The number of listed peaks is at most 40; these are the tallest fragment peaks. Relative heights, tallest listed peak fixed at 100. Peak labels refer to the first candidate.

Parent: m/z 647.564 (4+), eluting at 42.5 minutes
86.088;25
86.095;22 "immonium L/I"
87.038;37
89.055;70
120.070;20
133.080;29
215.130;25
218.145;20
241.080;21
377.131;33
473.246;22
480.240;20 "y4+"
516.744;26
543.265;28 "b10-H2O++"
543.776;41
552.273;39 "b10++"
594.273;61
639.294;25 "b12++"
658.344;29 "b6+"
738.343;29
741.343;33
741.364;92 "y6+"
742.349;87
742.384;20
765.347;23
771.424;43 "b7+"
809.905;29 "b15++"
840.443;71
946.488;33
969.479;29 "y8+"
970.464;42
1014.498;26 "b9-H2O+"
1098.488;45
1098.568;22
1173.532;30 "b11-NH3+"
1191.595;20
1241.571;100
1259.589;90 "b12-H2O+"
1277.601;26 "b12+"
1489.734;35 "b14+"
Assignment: AQLHHAIM[+15.9949]NASSVIEEVFNDFAK [0.90]
Modifications: oxidation on M8; Elemental formula: C114H175N31O36S; Theoretical neutral mass: 2586.2537 Da; Cleavages seen: 8 of 22; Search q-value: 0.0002; Species: Helicobacter pylori; Order not fixed by the main ion series: A1-A6, M8-A10, V13-I14, E16-V17, F18-N19, D20-K23

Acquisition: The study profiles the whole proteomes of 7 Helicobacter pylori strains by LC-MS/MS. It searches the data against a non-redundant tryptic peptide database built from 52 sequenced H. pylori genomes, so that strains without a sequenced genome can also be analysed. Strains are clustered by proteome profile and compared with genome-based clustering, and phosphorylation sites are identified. The sample: organism: Helicobacter pylori. Digestion enzyme: trypsin.